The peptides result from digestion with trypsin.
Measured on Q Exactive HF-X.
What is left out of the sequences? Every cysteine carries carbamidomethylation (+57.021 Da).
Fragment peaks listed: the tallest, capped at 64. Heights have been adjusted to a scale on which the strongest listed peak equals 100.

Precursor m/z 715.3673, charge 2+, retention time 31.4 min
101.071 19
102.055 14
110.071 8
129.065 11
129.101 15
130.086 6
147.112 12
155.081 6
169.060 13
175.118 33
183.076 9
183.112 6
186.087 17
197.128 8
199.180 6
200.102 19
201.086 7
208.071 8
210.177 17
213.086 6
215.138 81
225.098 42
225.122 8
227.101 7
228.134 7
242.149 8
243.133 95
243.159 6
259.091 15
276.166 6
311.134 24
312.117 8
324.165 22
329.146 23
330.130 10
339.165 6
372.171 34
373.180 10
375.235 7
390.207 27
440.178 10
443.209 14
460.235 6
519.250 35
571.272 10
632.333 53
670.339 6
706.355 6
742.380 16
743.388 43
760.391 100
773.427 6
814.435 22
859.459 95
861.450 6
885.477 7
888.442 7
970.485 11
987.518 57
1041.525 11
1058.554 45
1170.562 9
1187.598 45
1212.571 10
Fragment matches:
175.118 → y1 +R
276.166 → y2 +T
390.207 → y3 +N
519.250 → y4 +E
632.333 → y5 +L
760.391 → y6 +Q
859.459 → y7 +V
987.518 → y8 +Q
1058.554 → y9 +A
1187.598 → y10 +E
243.133 → b2 +LE
372.171 → b3 +E
443.209 → b4 +A
571.272 → b5 +Q
670.339 → b6 +V
373.180 → y3-NH3
742.380 → y6-H2O
970.485 → y8-NH3
1041.525 → y9-NH3
1170.562 → y10-NH3
225.122 → b2-H2O
215.138 → a2
706.355 → parent-H2O(2+)
183.076 → int EA-H2O
200.102 → int AQ
201.086 → int EA
228.134 → int QV
242.149 → int QL
259.091 → int EE
311.134 → int EAQ-H2O
312.117 → int EEA-H2O
329.146 → int EAQ
330.130 → int EEA
101.071 → Q immonium
102.055 → E immonium
Interpretation: LEEAQVQLENTR, 0.99
Modified residues: none
Molecular formula: C59H100N18O23
Precursor mass error: -0.6 ppm
Intensity explained: 74%
Bond coverage: 10 of 11
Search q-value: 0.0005
Observed mass: 1428.720 Da
Residues whose order the peaks leave open: L1-E2